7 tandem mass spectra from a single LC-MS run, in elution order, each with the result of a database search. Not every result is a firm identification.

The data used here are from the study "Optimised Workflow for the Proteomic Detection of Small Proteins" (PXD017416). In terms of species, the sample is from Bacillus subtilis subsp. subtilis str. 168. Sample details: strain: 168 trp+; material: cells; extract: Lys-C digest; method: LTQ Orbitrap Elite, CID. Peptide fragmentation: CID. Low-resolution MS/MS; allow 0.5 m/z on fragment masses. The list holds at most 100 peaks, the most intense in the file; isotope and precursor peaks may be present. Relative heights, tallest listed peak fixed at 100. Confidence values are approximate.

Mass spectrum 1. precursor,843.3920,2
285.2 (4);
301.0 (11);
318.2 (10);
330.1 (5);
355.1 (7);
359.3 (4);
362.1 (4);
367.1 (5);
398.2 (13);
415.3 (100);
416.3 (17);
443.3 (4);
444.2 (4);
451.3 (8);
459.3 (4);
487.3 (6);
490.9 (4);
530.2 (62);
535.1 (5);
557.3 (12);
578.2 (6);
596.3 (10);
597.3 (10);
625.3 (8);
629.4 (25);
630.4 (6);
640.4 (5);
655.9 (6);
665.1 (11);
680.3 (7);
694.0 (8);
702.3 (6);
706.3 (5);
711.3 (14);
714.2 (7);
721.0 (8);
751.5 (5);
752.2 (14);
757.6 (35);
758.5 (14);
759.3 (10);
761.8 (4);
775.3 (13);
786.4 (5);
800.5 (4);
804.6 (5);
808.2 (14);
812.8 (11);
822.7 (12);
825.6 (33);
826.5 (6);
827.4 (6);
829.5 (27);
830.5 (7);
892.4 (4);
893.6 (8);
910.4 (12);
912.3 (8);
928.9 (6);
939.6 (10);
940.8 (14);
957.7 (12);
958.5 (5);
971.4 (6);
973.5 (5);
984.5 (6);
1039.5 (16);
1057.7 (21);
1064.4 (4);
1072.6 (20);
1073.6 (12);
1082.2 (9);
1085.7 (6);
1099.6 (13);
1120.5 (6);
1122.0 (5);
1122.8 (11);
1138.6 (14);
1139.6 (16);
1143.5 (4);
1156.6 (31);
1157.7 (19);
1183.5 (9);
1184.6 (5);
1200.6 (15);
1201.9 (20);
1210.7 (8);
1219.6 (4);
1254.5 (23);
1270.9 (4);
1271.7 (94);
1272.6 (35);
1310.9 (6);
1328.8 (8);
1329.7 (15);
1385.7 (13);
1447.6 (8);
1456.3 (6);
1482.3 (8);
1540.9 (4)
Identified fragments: no ion series assigned
Peptide: no reliable match

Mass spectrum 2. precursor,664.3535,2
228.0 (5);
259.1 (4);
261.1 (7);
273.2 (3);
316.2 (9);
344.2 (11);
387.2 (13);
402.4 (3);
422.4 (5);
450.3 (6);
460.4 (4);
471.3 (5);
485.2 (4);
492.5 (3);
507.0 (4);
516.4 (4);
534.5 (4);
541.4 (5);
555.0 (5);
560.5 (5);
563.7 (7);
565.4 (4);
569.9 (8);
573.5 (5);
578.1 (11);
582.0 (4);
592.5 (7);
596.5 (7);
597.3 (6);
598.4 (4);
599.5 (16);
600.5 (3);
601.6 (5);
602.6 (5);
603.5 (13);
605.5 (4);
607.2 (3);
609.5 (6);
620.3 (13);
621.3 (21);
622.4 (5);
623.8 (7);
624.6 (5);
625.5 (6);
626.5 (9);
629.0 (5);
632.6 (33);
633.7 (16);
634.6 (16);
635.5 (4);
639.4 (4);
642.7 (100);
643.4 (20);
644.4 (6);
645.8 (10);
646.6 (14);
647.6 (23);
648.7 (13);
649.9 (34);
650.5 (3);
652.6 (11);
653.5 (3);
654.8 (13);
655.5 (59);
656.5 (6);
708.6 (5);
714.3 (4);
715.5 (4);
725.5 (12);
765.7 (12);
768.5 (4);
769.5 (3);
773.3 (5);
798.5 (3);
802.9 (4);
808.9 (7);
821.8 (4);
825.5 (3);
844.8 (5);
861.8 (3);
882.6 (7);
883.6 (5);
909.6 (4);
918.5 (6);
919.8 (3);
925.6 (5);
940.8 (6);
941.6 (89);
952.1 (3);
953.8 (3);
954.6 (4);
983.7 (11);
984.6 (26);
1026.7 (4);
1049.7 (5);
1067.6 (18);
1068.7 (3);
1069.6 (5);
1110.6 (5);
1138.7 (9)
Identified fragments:
402.4  y4
941.6  y10
1069.6  y12
599.5  y14 2+
259.1  b3
316.2  b4
387.2  b5
1110.6  b13
655.5  p-H2O 2+
Peptide: [Carbamyl]-SAGGAPANVSAAIAK (85%)
Stretches of unproven order: A2-G3, P6-A11, A12-I13, A14-K15

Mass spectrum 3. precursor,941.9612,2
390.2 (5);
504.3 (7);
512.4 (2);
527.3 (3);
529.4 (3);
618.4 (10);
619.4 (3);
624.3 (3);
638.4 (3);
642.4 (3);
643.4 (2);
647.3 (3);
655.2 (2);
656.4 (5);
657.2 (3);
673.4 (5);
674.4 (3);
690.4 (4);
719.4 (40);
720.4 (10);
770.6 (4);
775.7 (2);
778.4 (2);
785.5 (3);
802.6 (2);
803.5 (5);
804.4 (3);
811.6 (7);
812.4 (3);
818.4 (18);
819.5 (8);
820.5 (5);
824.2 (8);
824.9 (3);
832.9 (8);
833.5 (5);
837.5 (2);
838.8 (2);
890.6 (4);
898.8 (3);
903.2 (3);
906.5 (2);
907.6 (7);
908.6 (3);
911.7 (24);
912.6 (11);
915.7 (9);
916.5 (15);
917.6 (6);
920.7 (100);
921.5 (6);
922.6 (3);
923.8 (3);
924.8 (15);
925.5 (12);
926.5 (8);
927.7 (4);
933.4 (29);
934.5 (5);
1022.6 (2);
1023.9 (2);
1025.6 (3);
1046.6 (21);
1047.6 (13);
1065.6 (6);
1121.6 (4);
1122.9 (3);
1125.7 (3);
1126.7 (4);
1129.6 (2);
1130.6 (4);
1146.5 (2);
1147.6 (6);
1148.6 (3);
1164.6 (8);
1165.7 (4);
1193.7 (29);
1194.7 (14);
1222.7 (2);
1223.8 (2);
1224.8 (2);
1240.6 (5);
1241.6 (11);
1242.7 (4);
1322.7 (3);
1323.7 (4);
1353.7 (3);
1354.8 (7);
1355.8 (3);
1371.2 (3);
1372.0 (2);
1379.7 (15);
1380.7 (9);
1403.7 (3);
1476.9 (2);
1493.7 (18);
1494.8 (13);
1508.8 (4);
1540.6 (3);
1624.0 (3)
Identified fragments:
618.4  y5
719.4  y6
818.4  y7
1046.6  y9
1193.7  y10
1322.7  y11
1493.7  y13
906.5  y15 2+
390.2  b3
837.5  b7
1065.6  b9
1164.6  b10
1508.8  b13
916.5  y8-NH3
673.4  b6-NH3
1146.5  b10-H2O
1147.6  b10-NH3
1379.7  y12 or b12
619.4  y5 iso1
720.4  y6 iso1
917.6  y8-NH3 iso1
1148.6  b10-NH3 iso1
1165.7  b10 iso1
1194.7  y10 iso1
1494.8  y13 iso1
Peptide: AFK[Carbamyl]NGEFIDVTNEDLK (85%)
Stretches of unproven order: F2-K3, N4-G5, I8-D9, N12-E13, D14-K16

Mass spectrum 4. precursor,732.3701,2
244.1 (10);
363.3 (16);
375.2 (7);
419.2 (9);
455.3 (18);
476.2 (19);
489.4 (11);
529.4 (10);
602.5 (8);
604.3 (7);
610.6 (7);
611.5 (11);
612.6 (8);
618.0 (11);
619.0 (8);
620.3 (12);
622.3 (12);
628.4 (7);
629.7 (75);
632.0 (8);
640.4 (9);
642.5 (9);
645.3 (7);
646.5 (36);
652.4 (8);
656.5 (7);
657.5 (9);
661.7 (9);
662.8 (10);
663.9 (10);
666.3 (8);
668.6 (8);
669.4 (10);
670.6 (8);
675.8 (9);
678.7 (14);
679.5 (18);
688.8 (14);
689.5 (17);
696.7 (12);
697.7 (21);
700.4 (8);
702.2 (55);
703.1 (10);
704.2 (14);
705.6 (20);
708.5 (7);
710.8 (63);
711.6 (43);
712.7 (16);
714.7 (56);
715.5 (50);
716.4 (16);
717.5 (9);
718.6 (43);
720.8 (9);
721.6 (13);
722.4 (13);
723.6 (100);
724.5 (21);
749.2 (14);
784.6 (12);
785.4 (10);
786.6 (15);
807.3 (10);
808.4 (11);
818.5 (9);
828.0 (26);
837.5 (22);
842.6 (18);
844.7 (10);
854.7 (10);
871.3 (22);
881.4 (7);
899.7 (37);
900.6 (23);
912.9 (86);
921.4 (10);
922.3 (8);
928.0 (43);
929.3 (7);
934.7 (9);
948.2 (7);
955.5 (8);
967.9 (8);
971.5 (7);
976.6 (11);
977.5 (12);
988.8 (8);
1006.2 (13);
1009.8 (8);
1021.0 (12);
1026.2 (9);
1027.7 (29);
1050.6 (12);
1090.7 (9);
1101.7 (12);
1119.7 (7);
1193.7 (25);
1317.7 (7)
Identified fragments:
363.3  y3
476.2  y4
646.5  y6
842.6  y8
899.7  y9
1027.7  y10
629.7  y12 2+
622.3  b5
818.5  b7
1101.7  b10
1317.7  b12
628.4  y6-H2O
1009.8  y10-H2O
419.2  b3-H2O
604.3  b5-H2O
971.5  b9-NH3
723.6  p-H2O 2+
900.6  y9 iso1
Peptide: [Carbamyl]-YTEQGPVGLLTDK (75%)

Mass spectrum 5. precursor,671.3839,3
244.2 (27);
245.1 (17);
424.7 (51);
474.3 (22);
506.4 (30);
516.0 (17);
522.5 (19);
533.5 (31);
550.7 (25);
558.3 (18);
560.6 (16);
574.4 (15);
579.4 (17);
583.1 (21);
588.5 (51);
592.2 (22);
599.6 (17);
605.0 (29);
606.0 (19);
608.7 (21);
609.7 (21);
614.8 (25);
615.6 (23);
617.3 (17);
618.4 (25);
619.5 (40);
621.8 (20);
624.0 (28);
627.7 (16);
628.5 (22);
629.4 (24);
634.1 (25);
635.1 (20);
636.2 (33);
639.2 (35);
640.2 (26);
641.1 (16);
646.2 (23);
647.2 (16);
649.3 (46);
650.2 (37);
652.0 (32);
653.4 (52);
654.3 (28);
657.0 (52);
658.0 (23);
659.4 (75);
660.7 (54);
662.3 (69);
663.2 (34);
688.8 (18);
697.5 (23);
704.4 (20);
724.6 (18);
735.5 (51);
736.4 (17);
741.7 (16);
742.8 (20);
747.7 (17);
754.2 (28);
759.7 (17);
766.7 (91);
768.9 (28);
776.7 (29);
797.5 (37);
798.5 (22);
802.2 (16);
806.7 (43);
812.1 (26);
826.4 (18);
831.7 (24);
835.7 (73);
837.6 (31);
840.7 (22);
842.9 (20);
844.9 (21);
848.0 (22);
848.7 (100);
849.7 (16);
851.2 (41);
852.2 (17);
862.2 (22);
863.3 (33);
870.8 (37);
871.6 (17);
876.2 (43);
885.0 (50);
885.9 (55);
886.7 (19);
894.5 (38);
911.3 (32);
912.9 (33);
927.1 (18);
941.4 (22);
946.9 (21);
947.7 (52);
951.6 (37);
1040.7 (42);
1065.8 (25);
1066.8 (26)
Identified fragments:
244.2  y2
506.4  y4
619.5  y5
766.7  y6
837.6  y7
894.5  y8
951.6  y9
1065.8  y10
533.5  y10 2+
583.1  y11 2+
735.5  b7
848.7  b8
947.7  b9
474.3  b9 2+
588.5  b12 2+
624.0  b13 2+
697.5  b14 2+
754.2  b15 2+
885.0  b17 2+
835.7  y16 2+ or b16 2+
736.4  b7 iso1
849.7  b8 iso1
Peptide: [Carbamidomethyl]-LTALHAALVNGGAFLYVPK (55%)

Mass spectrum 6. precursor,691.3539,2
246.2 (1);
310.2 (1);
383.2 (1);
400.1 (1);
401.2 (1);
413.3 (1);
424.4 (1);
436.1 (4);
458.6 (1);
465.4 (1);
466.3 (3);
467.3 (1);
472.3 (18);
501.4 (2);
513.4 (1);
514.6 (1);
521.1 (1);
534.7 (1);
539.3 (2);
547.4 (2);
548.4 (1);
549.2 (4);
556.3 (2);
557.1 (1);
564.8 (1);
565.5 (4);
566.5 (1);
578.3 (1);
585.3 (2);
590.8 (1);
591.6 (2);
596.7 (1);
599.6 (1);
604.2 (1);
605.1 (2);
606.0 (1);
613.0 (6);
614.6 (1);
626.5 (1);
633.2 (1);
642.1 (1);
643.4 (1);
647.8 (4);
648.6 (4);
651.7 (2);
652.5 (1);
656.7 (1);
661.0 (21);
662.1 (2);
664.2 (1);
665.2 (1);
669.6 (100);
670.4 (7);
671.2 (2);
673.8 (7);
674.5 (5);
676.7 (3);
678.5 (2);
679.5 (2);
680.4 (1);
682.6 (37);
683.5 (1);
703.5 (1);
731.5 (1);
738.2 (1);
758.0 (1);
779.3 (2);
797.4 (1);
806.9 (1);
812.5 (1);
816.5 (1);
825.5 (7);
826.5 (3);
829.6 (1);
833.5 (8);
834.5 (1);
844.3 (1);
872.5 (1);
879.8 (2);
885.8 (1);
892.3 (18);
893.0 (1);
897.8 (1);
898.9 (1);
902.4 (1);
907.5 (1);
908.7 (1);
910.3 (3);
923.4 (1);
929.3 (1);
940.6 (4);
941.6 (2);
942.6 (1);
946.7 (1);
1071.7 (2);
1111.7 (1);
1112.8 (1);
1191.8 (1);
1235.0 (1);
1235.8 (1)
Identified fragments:
472.3  y4
585.3  y5
833.5  y7
436.1  b3
549.2  b4
910.3  b7
892.3  b7-H2O
682.6  p-H2O 2+
834.5  y7 iso1
Peptide: [Carbamyl]-YNDIFTIPEVK (30%)

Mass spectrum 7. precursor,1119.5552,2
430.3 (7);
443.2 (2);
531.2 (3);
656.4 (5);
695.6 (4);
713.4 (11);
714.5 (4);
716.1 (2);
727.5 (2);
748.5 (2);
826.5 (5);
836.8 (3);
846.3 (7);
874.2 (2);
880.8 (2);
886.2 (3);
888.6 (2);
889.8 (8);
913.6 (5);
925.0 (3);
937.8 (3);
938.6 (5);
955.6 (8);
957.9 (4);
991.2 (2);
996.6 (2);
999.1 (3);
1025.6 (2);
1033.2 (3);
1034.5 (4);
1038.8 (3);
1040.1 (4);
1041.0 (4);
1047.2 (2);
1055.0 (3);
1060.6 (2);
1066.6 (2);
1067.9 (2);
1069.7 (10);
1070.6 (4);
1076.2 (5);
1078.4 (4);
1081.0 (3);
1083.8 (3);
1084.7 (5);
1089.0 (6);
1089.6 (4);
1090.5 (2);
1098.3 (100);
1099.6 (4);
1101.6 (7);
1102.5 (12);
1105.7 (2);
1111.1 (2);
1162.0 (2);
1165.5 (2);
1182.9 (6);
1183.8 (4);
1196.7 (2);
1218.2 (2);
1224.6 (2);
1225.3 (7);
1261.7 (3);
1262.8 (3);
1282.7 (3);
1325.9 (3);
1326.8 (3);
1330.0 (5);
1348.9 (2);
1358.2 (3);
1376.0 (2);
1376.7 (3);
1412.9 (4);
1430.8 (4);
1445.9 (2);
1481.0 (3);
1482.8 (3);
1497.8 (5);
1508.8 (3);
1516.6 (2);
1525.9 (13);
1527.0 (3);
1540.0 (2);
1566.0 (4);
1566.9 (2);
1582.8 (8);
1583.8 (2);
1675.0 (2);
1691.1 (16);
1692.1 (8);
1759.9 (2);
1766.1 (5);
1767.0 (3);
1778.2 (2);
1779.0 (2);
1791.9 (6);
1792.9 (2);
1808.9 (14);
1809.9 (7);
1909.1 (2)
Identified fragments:
430.3  y3
656.4  y5
713.4  y6
826.5  y7
913.6  y8
1069.7  y9
1182.9  y10
1330.0  y11
1691.1  y14
1909.1  y16
1325.9  b12
1525.9  b14
1582.8  b15
1808.9  b17
695.6  y6-H2O
443.2  b5-H2O
1508.8  b14-NH3
1791.9  b17-NH3
1497.8  a14
714.5  y6 iso1
1070.6  y9 iso1
1183.8  y10 iso1
1326.8  b12 iso1
1527.0  b14 iso1
1583.8  b15 iso1
1692.1  y14 iso1
1792.9  b17-NH3 iso1
1809.9  b17 iso1
Peptide: [Carbamyl]-GAGTMSPYTFLRSIGPEPWK (85%)
Stretches of unproven order: G1-T4, M5-S6, P7-T9, P16-E17, P18-K20